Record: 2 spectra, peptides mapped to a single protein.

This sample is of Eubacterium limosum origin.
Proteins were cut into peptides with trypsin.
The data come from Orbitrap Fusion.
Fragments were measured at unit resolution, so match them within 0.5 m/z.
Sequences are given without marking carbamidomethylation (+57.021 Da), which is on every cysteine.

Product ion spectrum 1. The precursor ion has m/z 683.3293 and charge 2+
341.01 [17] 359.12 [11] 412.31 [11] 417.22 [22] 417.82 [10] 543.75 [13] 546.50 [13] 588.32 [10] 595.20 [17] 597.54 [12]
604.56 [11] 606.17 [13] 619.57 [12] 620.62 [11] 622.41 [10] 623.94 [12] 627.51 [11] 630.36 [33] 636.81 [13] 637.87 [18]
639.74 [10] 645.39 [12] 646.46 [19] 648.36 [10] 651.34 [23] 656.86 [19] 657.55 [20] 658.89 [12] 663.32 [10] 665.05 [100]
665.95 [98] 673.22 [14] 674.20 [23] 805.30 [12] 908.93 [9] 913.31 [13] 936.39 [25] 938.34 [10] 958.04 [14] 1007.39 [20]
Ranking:
1) ASSLAMCVELER	99%
Annotated peaks: {"417.22": "y3+", "546.50": "y4+", "645.39": "y5+", "805.30": "y6+", "936.39": "y7+", "1007.39": "y8+", "604.56": "y10++", "359.12": "b4+", "341.01": "b4-H2O+", "412.31": "b5-H2O+", "674.20": "precursor-H2O++"}

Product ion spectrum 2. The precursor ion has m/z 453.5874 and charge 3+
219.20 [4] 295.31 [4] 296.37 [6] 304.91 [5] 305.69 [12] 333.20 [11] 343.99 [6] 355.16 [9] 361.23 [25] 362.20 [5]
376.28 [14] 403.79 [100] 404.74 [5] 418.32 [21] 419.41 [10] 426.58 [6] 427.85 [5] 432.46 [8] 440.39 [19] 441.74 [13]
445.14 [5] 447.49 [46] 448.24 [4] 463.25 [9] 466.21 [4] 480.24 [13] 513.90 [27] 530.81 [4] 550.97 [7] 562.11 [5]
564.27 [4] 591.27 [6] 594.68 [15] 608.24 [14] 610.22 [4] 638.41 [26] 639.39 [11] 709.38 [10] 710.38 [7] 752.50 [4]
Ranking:
1) KGLEPILQM[Oxidation]TGR	99%
Annotated peaks: {"333.20": "y3+", "480.24": "y4+", "608.24": "y5+", "361.23": "y6++", "466.21": "y8++", "530.81": "y9++", "638.41": "b6+", "376.28": "b7++", "440.39": "b8++", "513.90": "b9++", "564.27": "b10++", "463.25": "y4-NH3+", "591.27": "y5-NH3+", "447.49": "precursor-H2O+++", "639.39": "b6+ M+1"}

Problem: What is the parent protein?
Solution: Methylenetetrahydrofolate reductase (B2M23_04865, A0AAC9QY83).

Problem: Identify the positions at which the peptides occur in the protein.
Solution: ASSLAMCVELER (57-68), KGLEPILQMTGR (69-80).

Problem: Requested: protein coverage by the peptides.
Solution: Of 292 residues, they cover 24 (8%).